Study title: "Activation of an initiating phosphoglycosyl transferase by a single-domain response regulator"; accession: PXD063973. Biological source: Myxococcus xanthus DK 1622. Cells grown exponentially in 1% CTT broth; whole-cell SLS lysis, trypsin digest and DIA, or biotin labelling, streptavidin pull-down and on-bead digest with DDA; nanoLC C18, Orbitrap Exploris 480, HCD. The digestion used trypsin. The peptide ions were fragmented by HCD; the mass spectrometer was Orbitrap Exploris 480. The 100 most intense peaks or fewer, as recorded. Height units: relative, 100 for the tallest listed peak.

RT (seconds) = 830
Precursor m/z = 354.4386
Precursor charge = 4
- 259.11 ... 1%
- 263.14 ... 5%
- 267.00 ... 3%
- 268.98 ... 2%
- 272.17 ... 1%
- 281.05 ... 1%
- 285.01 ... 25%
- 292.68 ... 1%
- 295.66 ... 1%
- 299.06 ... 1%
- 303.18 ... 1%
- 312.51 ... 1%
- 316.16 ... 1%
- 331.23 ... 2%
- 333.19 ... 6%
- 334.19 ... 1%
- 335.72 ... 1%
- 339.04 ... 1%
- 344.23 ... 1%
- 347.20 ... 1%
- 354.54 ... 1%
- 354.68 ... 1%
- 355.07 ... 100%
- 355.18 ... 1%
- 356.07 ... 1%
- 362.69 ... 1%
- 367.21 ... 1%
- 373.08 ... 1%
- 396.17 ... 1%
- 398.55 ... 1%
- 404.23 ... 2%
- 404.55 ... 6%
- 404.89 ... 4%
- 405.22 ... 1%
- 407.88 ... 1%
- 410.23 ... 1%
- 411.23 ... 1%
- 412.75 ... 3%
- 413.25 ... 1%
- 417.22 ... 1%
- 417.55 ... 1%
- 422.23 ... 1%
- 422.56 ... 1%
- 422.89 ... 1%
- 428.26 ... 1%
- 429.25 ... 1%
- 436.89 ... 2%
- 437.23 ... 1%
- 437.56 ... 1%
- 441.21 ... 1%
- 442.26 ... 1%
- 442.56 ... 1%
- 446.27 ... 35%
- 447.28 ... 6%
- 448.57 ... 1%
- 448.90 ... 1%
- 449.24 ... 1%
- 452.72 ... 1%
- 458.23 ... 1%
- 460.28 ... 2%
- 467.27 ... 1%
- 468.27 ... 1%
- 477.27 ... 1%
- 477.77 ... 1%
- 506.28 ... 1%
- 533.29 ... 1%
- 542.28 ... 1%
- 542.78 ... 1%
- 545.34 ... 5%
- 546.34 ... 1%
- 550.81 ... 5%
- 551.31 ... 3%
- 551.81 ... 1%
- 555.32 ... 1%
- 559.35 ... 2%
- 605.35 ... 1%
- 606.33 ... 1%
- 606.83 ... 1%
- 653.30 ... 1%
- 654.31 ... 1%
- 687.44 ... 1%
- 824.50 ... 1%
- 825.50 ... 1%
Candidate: ADQFEHKVELAK
Probability correct: 99%
Modifications: none
Chemical formula: C63H99N17O20
Calculated mass: 1413.7252 Da
Error: +0.0 ppm
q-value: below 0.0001
Organism: Myxococcus xanthus
Residues the ladder does not order: L10-K12
Annotated peaks: 331.23 is y3; 344.23 is y6^2+; 410.23 is y10^3+; 412.75 is y7^2+; 413.25 is y7^2+ iso1; 448.57 is y11^3+; 448.90 is y11^3+ iso1; 449.24 is y11^3+ iso2; 460.28 is y4; 468.27 is y8-18^2+; 477.27 is y8^2+; 477.77 is y8^2+ iso1; 550.81 is y9^2+; 551.31 is y9^2+ iso1; 551.81 is y9^2+ iso2; 559.35 is y5; 606.33 is y10-17^2+; 606.83 is y10-17^2+ iso1; 687.44 is y6; 824.50 is y7; 825.50 is y7 iso1